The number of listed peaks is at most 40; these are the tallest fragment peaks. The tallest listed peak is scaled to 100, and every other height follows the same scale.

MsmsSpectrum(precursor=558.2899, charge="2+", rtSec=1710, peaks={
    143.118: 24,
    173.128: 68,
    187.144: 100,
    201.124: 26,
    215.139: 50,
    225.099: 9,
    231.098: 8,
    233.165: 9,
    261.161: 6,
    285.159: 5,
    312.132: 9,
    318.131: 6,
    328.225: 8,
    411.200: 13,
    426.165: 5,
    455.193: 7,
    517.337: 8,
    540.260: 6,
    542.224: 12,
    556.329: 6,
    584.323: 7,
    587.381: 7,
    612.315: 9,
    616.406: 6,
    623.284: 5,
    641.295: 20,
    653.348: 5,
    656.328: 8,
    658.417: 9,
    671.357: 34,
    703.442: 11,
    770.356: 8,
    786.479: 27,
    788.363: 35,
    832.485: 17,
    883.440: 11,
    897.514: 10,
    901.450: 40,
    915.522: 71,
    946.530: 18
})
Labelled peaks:
- a2, 187.144
- b2, 215.139
- int. SH, 225.099
- y2, 231.098
- int. IF-CO, 233.165
- int. IF, 261.161
- int. SHS, 312.132
- y3, 318.131
- b3, 328.225
- int. VSHS, 411.200
- y4, 455.193
- y5, 542.224
- y6-H2O, 623.284
- y6, 641.295
- y7-H2O, 770.356
- y7, 788.363
- y8-H2O, 883.440
- y8, 901.450
Leading candidate: TIIFVSHSPD
Confidence: confident, 99%
Mods: none
Bond coverage: 7 of 9
Protein: Teichoic acids export ATP-binding protein TagH (tagH, A0A0D8FVE7)
Position in protein: 198-207
Protein's organism: Ferrimicrobium acidiphilum
Observed mass: 1114.565 Da

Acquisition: organism=Ferrimicrobium acidiphilum DSM 19497. Recorded for this sample: strain: DSM 19497; material: cells. The protease here was trypsin. The spectra come from Orbitrap Fusion, and fragmentation was by HCD.